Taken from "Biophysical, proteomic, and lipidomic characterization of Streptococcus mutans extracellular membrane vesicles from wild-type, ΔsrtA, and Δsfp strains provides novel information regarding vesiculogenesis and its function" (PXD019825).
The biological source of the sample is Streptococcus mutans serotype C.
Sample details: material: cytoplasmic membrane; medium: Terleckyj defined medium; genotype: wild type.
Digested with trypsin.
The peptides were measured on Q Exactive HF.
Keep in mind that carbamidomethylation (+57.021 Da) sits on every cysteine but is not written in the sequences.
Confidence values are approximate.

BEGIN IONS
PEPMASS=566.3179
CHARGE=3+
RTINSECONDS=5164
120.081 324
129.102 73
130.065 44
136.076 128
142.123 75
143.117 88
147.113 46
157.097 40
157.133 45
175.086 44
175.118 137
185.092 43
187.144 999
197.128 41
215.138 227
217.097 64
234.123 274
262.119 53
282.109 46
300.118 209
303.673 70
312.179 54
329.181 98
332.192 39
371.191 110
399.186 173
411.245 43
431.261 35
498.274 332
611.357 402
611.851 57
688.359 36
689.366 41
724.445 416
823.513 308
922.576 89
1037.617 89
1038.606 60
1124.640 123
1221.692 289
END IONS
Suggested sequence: TINFPSDVVLISVHR
Assignment confidence: 0.99
Calculated mass: 1695.9308 Da
Backbone bonds with an ion: 13 of 14
Species: Streptococcus mutans
Stretches of unproven order: T1-I2
Labelled peaks: [(175.118, "y1"), (312.179, "y2"), (411.245, "y3"), (498.274, "y4"), (611.357, "y5"), (724.445, "y6"), (823.513, "y7"), (922.576, "y8"), (1037.617, "y9"), (1124.640, "y10"), (1221.692, "y11"), (215.138, "b2"), (329.181, "b3"), (197.128, "b2-18"), (187.144, "a2"), (157.097, "PS-28 internal"), (185.092, "PS internal"), (234.123, "NF-28 internal"), (262.119, "NF internal"), (282.109, "PSD-18 internal"), (300.118, "PSD internal"), (399.186, "PSDV internal"), (120.081, "imm F")]